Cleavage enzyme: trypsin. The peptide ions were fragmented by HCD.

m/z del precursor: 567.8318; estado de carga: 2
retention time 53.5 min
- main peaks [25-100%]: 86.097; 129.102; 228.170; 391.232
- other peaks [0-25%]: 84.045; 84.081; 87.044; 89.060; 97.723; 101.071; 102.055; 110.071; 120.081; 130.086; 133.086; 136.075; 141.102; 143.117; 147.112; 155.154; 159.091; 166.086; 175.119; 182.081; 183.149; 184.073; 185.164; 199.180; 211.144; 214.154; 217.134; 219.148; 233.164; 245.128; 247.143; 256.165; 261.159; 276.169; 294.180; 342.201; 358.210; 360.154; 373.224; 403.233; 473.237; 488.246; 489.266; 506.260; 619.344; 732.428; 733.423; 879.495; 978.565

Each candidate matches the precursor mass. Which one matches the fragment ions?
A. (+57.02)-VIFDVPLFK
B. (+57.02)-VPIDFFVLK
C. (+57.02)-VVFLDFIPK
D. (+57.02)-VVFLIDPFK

The peptide is (+57.02)-VVFLIDPFK (D). Matched ions (b and y): 3 for A, 2 for B, 7 for C and 10 for D.

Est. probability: 90%
Peak annotations: immonium K-NH3 84.081; immonium L/I 86.097; immonium F 120.081; a1 129.102; y1-NH3 130.086; y1 147.112; internal-PF-CO 217.134; internal-VF-CO 219.148; a2 228.170; internal-FL-CO 233.164; internal-PF 245.128; internal-VF 247.143; b2 256.165; internal-FL 261.159; y2-H2O 276.169; y2 294.180; internal-LID 342.201; internal-DPF 360.154; y3-H2O 373.224; y3 391.232; b3 403.233; internal-IDPF 473.237; y4-H2O 488.246; internal-FLID 489.266; y4 506.260; y5 619.344; y6 732.428; y7 879.495; y8 978.565